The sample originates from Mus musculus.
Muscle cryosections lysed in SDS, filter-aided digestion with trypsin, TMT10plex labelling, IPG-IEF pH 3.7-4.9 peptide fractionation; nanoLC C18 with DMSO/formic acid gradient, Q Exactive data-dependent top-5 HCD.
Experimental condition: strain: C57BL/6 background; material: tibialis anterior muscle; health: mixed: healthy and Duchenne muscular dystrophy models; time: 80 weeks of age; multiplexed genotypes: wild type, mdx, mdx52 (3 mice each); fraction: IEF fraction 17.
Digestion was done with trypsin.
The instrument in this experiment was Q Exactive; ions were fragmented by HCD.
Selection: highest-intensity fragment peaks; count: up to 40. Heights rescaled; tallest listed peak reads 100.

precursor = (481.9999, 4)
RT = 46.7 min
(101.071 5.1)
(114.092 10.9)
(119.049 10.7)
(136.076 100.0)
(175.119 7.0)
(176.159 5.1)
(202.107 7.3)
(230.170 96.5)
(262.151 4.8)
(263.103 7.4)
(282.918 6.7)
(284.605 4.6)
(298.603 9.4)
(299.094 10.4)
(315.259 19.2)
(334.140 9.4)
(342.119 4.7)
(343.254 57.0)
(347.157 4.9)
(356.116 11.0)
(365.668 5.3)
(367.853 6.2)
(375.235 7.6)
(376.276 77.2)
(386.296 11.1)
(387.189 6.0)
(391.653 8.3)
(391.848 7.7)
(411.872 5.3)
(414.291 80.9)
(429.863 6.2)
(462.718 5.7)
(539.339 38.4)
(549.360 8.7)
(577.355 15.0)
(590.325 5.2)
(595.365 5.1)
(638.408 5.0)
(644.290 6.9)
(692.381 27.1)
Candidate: [+229.1629]-IAYDLQSDNVYK[+229.1629] plus a calcium ion in place of two protons (+37.947 Da), site not determined [90%]
Labelled peaks: 101.071 imm. Q; 136.076 imm. Y; 230.170 tag ion; 315.259 a_1; 343.254 b_1; 376.276 y_1; 386.296 a_2; 414.291 b_2; 539.339 y_2; 549.360 a_3; 577.355 b_3; 638.408 y_3; 692.381 b_4